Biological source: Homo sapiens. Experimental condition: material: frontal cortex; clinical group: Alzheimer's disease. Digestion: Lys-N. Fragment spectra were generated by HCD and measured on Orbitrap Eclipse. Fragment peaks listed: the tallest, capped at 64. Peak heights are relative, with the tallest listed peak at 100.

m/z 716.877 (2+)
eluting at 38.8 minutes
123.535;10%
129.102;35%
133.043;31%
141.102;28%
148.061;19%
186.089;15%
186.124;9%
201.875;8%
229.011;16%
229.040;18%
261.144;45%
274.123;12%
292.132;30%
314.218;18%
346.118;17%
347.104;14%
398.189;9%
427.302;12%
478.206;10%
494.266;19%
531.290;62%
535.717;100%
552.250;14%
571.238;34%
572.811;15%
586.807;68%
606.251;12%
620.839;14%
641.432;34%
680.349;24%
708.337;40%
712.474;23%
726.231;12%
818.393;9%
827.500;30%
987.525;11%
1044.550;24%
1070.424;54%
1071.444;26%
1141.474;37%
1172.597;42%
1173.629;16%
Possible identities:
1) [+57.0215]-KKITIADC[+57.0215]GQLE (uncertain)
2) K[+57.0215]KITIADC[+57.0215]GQLE (outside chance)
3) KK[+57.0215]ITIADC[+57.0215]GQLE (outside chance)
Protein's organism: Homo sapiens
Observed mass: 1431.739 Da
Explained peaks, assuming the first: b10 2+ = 586.807 | y2 = 261.144 | b10 = 1172.597 | b5 = 641.432 | immonium C(cam) = 133.043 | b7 = 827.500 | b9 = 1044.550 | b6 = 712.474 | b8 2+ = 494.266 | y1 = 148.061 | b2 = 314.218 | int(C[+57.0215]GQ) = 346.118 | int(ADC[+57.0215]) = 347.104 | b3 = 427.302 | y5 = 606.251 | b8 = 987.525 | b1 = 186.124